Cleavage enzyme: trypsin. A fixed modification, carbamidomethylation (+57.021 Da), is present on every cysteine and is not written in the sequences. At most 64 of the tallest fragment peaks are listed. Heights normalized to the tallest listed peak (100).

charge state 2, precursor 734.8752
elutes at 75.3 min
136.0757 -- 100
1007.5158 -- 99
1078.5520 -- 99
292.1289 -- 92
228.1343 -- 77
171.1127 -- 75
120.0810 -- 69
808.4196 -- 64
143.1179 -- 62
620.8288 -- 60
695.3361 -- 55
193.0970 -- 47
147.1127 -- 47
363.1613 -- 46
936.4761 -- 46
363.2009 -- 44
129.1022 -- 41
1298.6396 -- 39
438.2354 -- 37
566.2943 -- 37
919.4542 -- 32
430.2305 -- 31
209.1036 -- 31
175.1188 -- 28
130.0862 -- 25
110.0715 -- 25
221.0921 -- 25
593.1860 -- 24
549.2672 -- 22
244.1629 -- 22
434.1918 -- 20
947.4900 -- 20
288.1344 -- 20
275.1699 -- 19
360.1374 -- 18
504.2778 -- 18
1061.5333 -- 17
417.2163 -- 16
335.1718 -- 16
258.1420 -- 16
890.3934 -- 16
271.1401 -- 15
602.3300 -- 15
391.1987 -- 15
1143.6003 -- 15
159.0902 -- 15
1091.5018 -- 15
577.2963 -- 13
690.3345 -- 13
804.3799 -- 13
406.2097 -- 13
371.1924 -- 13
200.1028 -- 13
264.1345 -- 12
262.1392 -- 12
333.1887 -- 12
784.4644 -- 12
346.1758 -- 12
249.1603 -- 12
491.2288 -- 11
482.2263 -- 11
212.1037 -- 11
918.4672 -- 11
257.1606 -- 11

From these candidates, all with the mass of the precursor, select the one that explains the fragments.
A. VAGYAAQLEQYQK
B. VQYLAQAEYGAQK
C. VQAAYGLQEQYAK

Answer: A (VAGYAAQLEQYQK).

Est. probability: 0.99
Labelled peaks:
y1-18	129.1022
y1-17	130.0862
immonium Y	136.0757
a2	143.1179
y1	147.1127
b2	171.1127
GY-28 internal	193.0970
AQ internal	200.1028
GY internal	221.0921
b3	228.1343
y2-18	257.1606
y2-17	258.1420
QY-28 internal	264.1345
AAQ internal	271.1401
y2	275.1699
QY internal	292.1289
a4	363.2009
QLE internal	371.1924
b4	391.1987
y3	438.2354
y4-17	549.2672
y4	566.2943
y5	695.3361
y6	808.4196
y7-18	918.4672
y7-17	919.4542
y7	936.4761
y8	1007.5158
y9-17	1061.5333
y9	1078.5520
y11	1298.6396